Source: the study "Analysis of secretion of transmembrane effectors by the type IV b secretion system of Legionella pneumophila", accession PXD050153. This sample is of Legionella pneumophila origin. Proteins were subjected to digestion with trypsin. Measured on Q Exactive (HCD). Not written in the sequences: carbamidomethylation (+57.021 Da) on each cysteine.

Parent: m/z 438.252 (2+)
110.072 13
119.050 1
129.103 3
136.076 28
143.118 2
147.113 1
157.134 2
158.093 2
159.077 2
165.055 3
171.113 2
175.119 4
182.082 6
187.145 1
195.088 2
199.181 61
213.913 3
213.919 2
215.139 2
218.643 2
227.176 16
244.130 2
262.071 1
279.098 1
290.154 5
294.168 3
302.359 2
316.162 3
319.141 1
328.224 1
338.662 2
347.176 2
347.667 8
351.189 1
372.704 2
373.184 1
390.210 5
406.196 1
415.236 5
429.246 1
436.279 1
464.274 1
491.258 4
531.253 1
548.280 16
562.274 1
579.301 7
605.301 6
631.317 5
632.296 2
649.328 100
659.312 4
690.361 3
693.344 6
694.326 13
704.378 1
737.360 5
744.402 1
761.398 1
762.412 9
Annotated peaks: {"158.09": "y1-NH3", "159.08": "internal TG", "175.12": "y1", "187.15": "internal IT-CO", "199.18": "a2", "215.14": "internal IT", "227.18": "b2", "316.16": "y3-NH3", "328.22": "b3", "372.70": "y8-H2O++", "373.18": "y4-NH3", "390.21": "y4", "429.25": "precursor-H2O++", "491.26": "y5", "531.25": "y6-NH3", "548.28": "y6", "631.32": "y7-H2O", "632.30": "y7-NH3", "649.33": "y7", "744.40": "y8-H2O", "762.41": "y8"}
Proposed sequence: IITGTGGTR
ID confidence: 99%
Theoretical neutral mass: 874.4872 Da; Share of listed intensity explained: 61%; Residues whose order the peaks leave open: G6-T8